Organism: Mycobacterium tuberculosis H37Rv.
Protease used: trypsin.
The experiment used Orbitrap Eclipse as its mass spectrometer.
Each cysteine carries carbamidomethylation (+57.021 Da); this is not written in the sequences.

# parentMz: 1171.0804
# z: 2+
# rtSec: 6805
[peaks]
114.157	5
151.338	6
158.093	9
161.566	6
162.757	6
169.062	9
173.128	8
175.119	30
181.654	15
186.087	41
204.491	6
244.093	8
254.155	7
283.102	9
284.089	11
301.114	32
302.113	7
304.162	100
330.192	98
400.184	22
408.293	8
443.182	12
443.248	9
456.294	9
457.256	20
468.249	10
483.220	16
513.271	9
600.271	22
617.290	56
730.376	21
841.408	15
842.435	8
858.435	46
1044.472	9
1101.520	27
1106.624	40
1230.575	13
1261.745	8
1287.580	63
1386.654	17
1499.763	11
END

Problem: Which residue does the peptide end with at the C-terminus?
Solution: Residue: arginine (R).

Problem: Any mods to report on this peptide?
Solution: No modifications to list.

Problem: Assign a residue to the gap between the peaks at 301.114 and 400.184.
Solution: Gap: 99.070 | Match: valine (V) | Residue mass: 99.068

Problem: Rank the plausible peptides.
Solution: NADVLSLELVGEGADQLPTDER (secure, 99%)

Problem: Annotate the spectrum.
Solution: 158.093 (a2), 169.062 (b2-17), 175.119 (y1), 186.087 (b2), 244.093 (internal DQ), 283.102 (b3-18), 284.089 (b3-17), 301.114 (b3), 304.162 (y2), 400.184 (b4), 443.182 (internal PTDE), 443.248 (internal LSLE), 513.271 (b5), 600.271 (y5-17), 617.290 (y5), 730.376 (y6), 841.408 (y7-17), 842.435 (b8), 858.435 (y7), 1101.520 (y10), 1230.575 (y11), 1287.580 (y12), 1386.654 (y13)

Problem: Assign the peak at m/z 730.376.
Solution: Ion: y6. m/z: 730.376. Corresponds to the last 6 residues (LPTDER), charge 1+.

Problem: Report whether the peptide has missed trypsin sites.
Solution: Count: 0.

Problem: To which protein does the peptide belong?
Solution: 4-diphosphocytidyl-2-C-methyl-D-erythritol kinase (ispE, P9WKG7), residues 60 to 81.

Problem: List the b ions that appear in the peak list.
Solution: b2, b3, b4, b5 and b8.